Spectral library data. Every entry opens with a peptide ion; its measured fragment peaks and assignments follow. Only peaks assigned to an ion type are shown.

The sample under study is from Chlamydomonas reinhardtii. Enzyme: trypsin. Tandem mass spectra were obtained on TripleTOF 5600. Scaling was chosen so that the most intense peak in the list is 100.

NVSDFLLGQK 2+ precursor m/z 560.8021
mz=186.12 int=88 = a2
mz=214.12 int=25 = b2
mz=275.17 int=12 = y2
mz=301.15 int=12 = b3
mz=332.19 int=37 = y3
mz=350.14 int=25 = internal SDF
mz=445.28 int=37 = y4
mz=820.46 int=25 = y7
mz=907.48 int=100 = y8
ID confidence: 0.99